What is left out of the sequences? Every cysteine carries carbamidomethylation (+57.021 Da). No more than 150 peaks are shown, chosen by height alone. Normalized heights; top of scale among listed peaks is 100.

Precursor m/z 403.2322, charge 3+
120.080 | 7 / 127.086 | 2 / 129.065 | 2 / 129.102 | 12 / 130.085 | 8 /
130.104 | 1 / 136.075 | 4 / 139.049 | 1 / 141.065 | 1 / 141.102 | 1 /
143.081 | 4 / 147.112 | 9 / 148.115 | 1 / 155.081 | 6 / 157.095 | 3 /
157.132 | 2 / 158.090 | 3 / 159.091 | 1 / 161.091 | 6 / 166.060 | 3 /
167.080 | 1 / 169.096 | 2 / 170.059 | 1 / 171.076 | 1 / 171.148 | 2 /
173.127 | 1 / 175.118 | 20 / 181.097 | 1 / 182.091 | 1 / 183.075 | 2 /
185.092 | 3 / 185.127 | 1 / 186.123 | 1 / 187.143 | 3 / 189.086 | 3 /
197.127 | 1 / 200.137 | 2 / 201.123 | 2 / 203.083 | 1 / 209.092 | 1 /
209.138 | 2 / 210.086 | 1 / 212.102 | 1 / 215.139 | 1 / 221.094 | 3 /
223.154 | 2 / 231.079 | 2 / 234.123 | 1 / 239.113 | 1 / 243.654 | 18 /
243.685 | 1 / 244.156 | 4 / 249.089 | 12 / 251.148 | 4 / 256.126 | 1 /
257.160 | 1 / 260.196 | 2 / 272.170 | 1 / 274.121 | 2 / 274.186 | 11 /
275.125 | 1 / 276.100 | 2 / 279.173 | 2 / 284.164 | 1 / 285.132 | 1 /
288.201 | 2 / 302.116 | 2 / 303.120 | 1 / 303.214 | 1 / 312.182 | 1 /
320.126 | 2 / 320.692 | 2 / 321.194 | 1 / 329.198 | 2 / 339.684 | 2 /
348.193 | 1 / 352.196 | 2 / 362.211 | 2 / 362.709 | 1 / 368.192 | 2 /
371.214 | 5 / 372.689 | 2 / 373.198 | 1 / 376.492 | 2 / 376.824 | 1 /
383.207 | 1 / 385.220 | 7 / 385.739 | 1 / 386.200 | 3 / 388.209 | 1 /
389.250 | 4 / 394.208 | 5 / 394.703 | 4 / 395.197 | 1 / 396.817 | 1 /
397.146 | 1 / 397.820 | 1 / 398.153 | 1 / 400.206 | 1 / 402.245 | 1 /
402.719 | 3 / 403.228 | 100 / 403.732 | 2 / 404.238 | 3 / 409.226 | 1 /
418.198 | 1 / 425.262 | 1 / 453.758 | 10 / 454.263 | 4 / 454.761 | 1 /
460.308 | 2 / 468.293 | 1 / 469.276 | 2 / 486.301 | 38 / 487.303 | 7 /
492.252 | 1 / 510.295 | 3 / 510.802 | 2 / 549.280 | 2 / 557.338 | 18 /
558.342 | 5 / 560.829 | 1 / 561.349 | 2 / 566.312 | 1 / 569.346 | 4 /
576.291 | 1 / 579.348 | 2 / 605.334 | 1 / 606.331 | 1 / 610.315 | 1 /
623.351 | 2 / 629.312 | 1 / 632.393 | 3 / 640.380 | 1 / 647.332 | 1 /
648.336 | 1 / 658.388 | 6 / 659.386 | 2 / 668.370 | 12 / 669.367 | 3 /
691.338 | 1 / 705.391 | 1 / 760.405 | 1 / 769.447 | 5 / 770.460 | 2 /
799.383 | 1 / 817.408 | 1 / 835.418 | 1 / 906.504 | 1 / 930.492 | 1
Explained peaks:
147.112: y1
260.196: y2
187.143: y3²⁺
460.308: y4
561.349: y5
632.393: y6
769.447: y7
906.504: y8
453.758: y8²⁺
510.295: y9²⁺
560.829: y10²⁺
189.086: b2
576.291: b5
647.332: b6
835.418: b8
418.198: b8²⁺
129.102: y1-H2O
130.085: y1-NH3
171.076: b2-H2O
284.164: b3-H2O
629.312: b6-H2O
817.408: b8-H2O
930.492: b9-H2O
161.091: a2
403.228: precursor³⁺
130.104: y1-H2O 13C
148.115: y1 13C
454.263: y8²⁺ 13C
454.761: y8²⁺ 13C2
648.336: b6 13C
Likeliest peptide: STIHHATSLLK
Estimated confidence: very strong, 99%
Lower-ranked matches: none close
Chemical formula: C53H90N16O16; Calculated monoisotopic mass: 1206.6721 Da; Error: +2.2 ppm; Explained intensity: 35%; Cleavages seen: 10 of 10; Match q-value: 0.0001; Protein match: HEAT repeat-containing protein 1 homolog (toe-1, Q23495); Position in protein: 1156-1166; Neutral mass: 1206.675 Da

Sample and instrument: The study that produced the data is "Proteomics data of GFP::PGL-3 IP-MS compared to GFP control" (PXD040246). The sample originates from Caenorhabditis elegans. Conditions of this sample: material: embryos; treatment: heat stress (26 °C); extract: GFP-Trap immunoprecipitation. Proteins were cut into peptides with trypsin. The fragmentation method was HCD, and the measurements were made on Orbitrap Exploris 480.